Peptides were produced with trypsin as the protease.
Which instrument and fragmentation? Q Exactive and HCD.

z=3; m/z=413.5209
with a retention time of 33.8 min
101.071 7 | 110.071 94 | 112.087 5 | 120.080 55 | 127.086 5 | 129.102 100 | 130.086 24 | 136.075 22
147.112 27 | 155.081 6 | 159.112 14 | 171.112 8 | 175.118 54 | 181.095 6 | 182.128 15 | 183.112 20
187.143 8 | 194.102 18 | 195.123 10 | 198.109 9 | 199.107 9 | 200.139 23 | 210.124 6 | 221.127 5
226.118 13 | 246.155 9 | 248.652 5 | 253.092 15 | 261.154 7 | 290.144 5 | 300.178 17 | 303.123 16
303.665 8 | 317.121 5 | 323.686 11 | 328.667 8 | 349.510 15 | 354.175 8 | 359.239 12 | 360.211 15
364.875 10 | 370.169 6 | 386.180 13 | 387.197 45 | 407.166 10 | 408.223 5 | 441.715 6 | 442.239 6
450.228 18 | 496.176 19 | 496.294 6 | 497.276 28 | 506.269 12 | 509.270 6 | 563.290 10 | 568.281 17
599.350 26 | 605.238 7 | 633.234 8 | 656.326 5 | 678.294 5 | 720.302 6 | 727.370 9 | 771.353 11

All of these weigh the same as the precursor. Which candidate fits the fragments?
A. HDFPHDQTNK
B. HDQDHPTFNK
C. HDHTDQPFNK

Pick B, HDQDHPTFNK. Count of matched b and y ions: 3 for A, 9 for B and 4 for C.

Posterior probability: 99%
Ions assigned: y1 = 147.112; y2 = 261.154; y3 = 408.223; y4 = 509.270; y5++ = 303.665; b2 = 253.092; b4 = 496.176; b5 = 633.234; b5++ = 317.121; y1-H2O = 129.102; y1-NH3 = 130.086; b7-H2O++ = 407.166; a5 = 605.238; Q immonium = 101.071; H immonium = 110.071; F immonium = 120.080